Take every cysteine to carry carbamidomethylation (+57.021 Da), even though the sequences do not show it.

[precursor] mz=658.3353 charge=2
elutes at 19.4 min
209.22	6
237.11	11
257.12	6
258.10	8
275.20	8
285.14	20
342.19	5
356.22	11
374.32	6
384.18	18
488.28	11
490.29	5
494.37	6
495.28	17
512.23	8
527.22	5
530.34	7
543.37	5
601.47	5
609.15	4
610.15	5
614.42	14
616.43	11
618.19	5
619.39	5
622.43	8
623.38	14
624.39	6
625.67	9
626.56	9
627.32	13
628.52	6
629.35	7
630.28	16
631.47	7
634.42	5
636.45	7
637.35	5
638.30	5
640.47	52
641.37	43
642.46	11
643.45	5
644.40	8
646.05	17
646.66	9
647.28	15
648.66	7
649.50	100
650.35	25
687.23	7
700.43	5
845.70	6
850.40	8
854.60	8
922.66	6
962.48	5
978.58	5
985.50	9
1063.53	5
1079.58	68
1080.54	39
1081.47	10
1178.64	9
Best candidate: HVTQYAGLDSPK [0.99]
PTMs: none
Elemental formula: C58H90N16O19
Share of listed intensity explained: 35%
Protein: Uncharacterized protein (CHLRE_01g070202v5, A0A2K3E8J0)
Precursor neutral mass: 1314.656 Da
Fragment matches: 209.22: a2; 237.11: b2; 601.47: a5; 616.43: y6; 629.35: b5; 649.50: precursor-H2O^2; 700.43: b6; 850.40: y8; 978.58: y9; 985.50: b9; 1079.58: y10; 1080.54: y10 M+1; 1178.64: y11

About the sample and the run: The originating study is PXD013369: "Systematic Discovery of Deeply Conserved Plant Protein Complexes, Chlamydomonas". Organism of origin: Chlamydomonas reinhardtii. Sample details: run type: fraction series; material: whole cells; fraction: 50. Proteins were proteolysed with trypsin. Tandem mass spectra were obtained by CID. Expect fragment mass errors of up to 0.5 m/z.